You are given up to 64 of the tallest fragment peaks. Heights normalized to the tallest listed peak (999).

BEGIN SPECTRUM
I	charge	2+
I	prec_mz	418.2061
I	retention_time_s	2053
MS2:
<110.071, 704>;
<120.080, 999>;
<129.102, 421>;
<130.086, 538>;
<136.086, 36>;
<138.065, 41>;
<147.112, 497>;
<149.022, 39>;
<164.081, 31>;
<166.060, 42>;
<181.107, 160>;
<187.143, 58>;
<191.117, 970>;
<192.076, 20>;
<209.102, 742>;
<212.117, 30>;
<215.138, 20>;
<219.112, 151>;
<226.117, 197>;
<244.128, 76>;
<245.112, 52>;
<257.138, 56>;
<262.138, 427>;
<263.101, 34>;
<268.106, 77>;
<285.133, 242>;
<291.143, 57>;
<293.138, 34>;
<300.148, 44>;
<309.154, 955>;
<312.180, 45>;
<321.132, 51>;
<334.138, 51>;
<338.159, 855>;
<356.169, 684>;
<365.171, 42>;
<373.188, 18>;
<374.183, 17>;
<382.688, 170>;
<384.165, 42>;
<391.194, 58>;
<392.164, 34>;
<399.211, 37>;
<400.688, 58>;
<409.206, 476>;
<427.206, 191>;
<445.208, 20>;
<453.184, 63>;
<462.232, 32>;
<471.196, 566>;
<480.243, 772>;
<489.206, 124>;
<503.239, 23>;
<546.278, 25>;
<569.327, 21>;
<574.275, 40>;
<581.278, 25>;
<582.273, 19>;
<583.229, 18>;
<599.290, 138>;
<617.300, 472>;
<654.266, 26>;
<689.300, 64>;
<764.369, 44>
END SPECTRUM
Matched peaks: 110.07 [Imm-H]; 120.08 [Imm-F]; 129.10 [y1-H2O]; 130.09 [y1-NH3]; 147.11 [y1]; 181.11 [int. HA-CO]; 191.12 [a2]; 209.10 [int. HA]; 219.11 [b2]; 244.13 [y2-H2O]; 245.11 [y2-NH3]; 257.14 [int. FH-CO]; 262.14 [y2]; 263.10 [int. FD]; 285.13 [int. FH]; 300.15 [y5-H2O(2+)]; 309.15 [y5(2+)]; 334.14 [int. AFD]; 338.16 [b3-H2O]; 356.17 [b3]; 382.69 [y6(2+)]; 391.19 [y3-H2O]; 399.21 [a4]; 409.21 [y3]; 427.21 [b4]; 462.23 [y4-H2O]; 471.20 [int. HAFD]; 480.24 [y4]; 503.24 [int. FHAF]; 546.28 [a5]; 574.28 [b5]; 599.29 [y5-H2O]; 617.30 [y5]; 689.30 [b6]; 764.37 [y6]
Proposed peptide: AFHAFDK - high
Mods: none
Formula: C40H54N10O10
Theoretical neutral mass: 834.4024 Da
Precursor mass error: -5.7 ppm
Bond coverage: 6 of 6
Protein match: Calpain-3 (CAPN3, P20807)
Residues: 795-801
Species: Homo sapiens
Residues the ladder does not order: none

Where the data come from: The analysed material came from Homo sapiens. The digestion used trypsin. Peptides were fragmented with HCD.